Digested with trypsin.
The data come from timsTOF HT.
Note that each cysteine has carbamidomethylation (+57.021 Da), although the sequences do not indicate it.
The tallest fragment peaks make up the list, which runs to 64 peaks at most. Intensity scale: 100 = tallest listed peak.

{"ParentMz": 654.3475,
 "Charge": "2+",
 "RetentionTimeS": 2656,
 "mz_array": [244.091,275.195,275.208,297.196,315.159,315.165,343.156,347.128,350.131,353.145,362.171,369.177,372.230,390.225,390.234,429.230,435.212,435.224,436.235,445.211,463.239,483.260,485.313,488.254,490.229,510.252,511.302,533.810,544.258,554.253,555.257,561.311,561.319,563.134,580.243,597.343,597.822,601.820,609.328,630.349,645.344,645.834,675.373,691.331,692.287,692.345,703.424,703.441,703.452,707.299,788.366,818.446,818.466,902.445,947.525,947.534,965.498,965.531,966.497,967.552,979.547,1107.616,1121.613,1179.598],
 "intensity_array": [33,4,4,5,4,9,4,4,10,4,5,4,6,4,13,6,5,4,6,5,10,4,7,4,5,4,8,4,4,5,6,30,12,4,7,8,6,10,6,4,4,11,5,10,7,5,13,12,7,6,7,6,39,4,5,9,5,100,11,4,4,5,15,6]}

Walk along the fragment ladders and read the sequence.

Precursor record: m/z 654.3475 | charge 2+ | neutral mass 1306.680 Da.

y ladder as read from the C-terminus, with water plus a proton (19.018) as the base:
y2 275.208: +256.190 = perhaps K + K
y3 390.234: +115.026 = D
y 703.441: +313.207 = residues left unassigned
y 818.466: +115.025 = D
y 965.531: +147.065 = F
y 1121.613: +156.082 = a gap that fits R, or G + V (order open)
Subtract the last y ion from the whole peptide (MH+): 186.07 = a gap that fits W, or A + D, or E + G (order open)

Reading the b ions from the N-terminus, with a proton (1.007) as the start:
b 244.091: +243.084 = a gap that fits D + Q, or E + N, or G + W (order open)
b 343.156: +99.065 = V
b 490.229: +147.073 = F
b 692.287: +202.058 = a gap that fits A + M, or D + S (order open)

Across the two ladders, b 244.091 to the complement of y 1121.613: 57.01 = G
Across the two ladders, b 692.287 to the complement of y 703.441: 87.03 = S
Across the two ladders, b 692.287 to the complement of y 390.234: 226.17 = perhaps L/I + L/I

Reading, N- to C-terminus: [186.07]GVFDS[226.17]D[256.190] (unresolved stretches are given as masses).

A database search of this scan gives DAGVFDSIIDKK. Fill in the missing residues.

DA accounts for the 186.07 gap (calc. 186.064).
II accounts for the 226.17 gap (calc. 226.168).
KK accounts for the 256.190 gap (calc. 256.190).
Peptide mass: 1306.677 Da (calculated).

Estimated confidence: 99%
Peak identities: 244.091: b3, 275.208: y2, 315.165: a4, 343.156: b4, 350.131: internal FDS, 362.171: internal VFD, 372.230: y3-H2O, 390.234: y3, 429.230: internal DSII, 483.260: y8 2+, 485.313: y4-H2O, 490.229: b5, 561.311: y10 2+, 645.344: parent-H2O 2+, 645.834: parent-NH3 2+, 692.287: b7, 703.441: y6, 818.466: y7, 947.525: y8-H2O, 965.531: y8, 1121.613: y10